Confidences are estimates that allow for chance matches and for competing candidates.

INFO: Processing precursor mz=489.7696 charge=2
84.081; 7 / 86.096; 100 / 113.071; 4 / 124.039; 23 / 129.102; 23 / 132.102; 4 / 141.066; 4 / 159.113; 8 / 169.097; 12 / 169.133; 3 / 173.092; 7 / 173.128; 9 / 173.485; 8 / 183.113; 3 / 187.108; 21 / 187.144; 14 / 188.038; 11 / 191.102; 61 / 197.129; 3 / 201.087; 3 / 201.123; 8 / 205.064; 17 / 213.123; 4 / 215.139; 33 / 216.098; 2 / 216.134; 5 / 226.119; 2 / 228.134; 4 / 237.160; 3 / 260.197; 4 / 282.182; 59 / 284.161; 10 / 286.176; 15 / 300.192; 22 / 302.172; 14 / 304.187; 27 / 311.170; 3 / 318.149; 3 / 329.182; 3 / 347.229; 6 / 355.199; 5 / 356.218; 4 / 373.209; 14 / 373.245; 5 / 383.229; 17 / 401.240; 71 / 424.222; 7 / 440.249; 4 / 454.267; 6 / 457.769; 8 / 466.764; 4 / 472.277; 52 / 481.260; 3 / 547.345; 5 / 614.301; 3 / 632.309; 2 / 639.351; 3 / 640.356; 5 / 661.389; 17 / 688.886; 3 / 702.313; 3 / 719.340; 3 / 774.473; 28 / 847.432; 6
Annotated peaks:
  84.08 imm(K-NH3)
  86.10 imm(L/I)
  132.10 y1
  141.07 b2-CH4SO
  205.06 b2
  215.14 y4-NH3(2+)
  260.20 y2
  311.17 int LNT-H2O
  318.15 b3
  329.18 int LNT
  347.23 y3
  424.22 b8(2+)
  457.77 precursor-CH4SO(2+)
  481.26 precursor-NH3(2+)
  547.35 y5
  614.30 b6-H2O
  632.31 b6
  661.39 y6
  702.31 b7-NH3
  719.34 b7
  774.47 y7
  847.43 b8
Candidate peptides:
1. GM(ox)LNTVSKI	99%
Chemical formula: C41H75N11O14S
Theoretical neutral mass: 977.5216 Da
From protein: Endophilin-A3 (SH3GL3, Q99963)
Residues: 69-77
Organism: Homo sapiens
Observed mass: 977.525 Da

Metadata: The sample is from Homo sapiens. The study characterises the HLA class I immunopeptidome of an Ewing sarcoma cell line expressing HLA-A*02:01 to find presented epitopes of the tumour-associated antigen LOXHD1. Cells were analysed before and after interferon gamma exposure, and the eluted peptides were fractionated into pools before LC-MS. The sample: run type: fraction series; strain: SK-N-MC expressing HLA-A*02:01; material: cells; health: Ewing sarcoma; treatment: untreated; extract: HLA class I peptides (bb7.2 immunoprecipitation); fraction: 1. The workflow contained no protease digestion step. The mass spectrometer was Orbitrap Fusion.